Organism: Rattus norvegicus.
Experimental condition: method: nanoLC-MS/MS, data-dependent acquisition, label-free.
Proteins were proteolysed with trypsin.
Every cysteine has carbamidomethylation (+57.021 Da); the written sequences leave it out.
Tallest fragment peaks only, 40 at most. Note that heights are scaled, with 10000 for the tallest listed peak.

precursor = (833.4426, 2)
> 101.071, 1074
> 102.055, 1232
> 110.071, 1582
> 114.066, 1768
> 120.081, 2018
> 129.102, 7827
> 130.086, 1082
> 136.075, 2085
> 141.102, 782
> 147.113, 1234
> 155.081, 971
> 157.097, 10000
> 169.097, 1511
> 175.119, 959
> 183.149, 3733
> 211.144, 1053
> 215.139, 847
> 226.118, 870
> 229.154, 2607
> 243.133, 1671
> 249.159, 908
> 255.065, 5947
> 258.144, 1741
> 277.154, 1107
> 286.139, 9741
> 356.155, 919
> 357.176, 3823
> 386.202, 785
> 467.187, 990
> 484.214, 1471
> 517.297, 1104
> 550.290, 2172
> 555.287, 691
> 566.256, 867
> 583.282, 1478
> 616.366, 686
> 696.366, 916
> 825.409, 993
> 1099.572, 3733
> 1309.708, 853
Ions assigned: Imm-Q at 101.071 | Imm-E at 102.055 | a(1) at 129.102 | y(1)-NH3 at 130.086 | int. AP-CO at 141.102 | y(1) at 147.113 | int. PG at 155.081 | b(1) at 157.097 | int. AP at 169.097 | int. PL-CO at 183.149 | int. PL at 211.144 | int. LE-CO at 215.139 | int. LE at 243.133 | a(2) at 258.144 | b(2) at 286.139 | int. PGSN at 356.155 | b(3) at 357.176 | y(3)-H2O at 386.202 | int. PGSNQ at 484.214 | y(4) at 517.297 | y(10)++ at 550.290 | int. PGSNQV at 583.282 | y(5) at 616.366 | y(10) at 1099.572 | y(12) at 1309.708
Top hit: [Carbamyl]-LEAPLPGSNQVLEQK
Est. probability: 0.90
PTMs: carbamylation on the N-terminus | Molecular formula: C72H120N20O25 | Matched intensity: 72% | Bond coverage: 7 of 14 | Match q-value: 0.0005 | Protein: LY6/PLAUR domain containing 8 like 2 (Lypd8l2, D3ZFP5) | Location: 59-73 | Organism: Rattus norvegicus | Stretches of unproven order: P4-L5, P6-Q10, L12-Q14